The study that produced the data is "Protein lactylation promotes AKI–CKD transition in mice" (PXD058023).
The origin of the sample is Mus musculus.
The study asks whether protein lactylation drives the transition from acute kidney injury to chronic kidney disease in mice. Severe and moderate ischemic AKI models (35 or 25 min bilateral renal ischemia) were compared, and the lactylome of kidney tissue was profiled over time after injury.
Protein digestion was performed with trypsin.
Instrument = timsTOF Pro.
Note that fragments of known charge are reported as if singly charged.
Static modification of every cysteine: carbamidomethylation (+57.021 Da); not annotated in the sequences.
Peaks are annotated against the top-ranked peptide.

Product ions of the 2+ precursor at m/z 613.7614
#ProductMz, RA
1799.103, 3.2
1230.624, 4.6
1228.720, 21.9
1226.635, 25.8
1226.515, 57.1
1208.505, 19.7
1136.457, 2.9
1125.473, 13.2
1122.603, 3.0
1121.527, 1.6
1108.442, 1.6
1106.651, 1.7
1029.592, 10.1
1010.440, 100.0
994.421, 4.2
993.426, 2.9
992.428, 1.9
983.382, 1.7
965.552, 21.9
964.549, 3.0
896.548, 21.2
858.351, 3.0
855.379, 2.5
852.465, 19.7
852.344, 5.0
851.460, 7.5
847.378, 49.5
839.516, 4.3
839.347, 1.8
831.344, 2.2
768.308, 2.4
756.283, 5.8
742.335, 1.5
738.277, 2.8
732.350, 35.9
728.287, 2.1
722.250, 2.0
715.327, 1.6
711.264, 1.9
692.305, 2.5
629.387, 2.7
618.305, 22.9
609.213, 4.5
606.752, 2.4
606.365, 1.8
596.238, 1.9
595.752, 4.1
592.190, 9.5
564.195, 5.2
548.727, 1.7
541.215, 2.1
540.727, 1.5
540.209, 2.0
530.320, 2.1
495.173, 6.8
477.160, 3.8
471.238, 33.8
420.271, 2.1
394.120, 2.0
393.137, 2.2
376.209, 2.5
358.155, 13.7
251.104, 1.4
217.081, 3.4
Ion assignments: 358.16 (y3 +MAH), 471.24 (y4 +L), 618.31 (y5 +F), 732.35 (y6 +N), 847.38 (y7 +D), 1010.44 (y8 +Y), 1125.47 (y9 +D), 217.08 (b2 +TD), 495.17 (b4 +YD), 609.21 (b5 +N), 756.28 (b6 +F), 715.33 (y6-NH3), 992.43 (y8-H2O), 1108.44 (y9-NH3), 477.16 (b4-H2O), 592.19 (b5-NH3), 738.28 (b6-H2O), 852.34 (b7-NH3), 983.38 (b8-NH3), 728.29 (a6), 1226.52 (prec), 540.21 (int(YDNF))
Candidate sequences:
1) TDYDNFLMAH (prob. 99%)
Molecular formula: C54H75N13O18S
Calculated monoisotopic mass: 1225.5074 Da
Matched intensity: 62%
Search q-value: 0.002
Termini: one end was not made by the enzyme